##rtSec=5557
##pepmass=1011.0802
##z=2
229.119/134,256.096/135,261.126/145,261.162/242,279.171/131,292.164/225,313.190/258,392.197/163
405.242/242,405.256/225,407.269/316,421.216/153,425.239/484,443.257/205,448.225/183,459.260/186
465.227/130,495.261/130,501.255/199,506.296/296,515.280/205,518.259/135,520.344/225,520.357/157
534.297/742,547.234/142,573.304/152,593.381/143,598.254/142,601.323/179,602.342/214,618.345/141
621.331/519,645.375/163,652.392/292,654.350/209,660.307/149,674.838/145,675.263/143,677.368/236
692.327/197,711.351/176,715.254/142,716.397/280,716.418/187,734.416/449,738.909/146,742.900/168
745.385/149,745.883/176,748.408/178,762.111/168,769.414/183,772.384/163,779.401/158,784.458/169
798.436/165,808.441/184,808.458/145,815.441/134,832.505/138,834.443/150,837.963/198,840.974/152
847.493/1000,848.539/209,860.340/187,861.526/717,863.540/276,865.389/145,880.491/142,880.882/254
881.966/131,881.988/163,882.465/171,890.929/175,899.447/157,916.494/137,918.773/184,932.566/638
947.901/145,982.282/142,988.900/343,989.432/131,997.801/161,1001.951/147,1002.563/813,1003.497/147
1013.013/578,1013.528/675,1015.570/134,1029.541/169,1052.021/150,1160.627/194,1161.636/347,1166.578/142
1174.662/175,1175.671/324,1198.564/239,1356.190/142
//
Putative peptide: KYLESLINQAPLMLFIK
Estimated confidence: almost certain
Calculated monoisotopic mass: 2020.1431 Da; Order not shown by the fragments: K1-Y2, N8-Q9, P11-M13, F15-K17
Matched peaks: 407.269 [y3]; 520.344 [y4]; 861.526 [y7]; 932.566 [y8]; 1174.662 [y10]; 292.164 [b2]; 405.256 [b3]; 534.297 [b4]; 621.331 [b5]; 734.416 [b6]; 847.493 [b7]; 1160.627 [b10]; 716.397 [b6-H2O]; 677.368 [b12-NH3²⁺]; 742.900 [b13-NH3²⁺]; 506.296 [a4]; 1002.563 [precursor-NH3²⁺]; 602.342 [int. PLMLF]

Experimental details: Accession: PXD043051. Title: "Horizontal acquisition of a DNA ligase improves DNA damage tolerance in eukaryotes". Sample species: Adineta vaga. Conditions of this sample: material: whole animal soluble protein extract. Proteolysis was carried out with trypsin. The mass spectrometer used for acquisition was timsTOF Pro.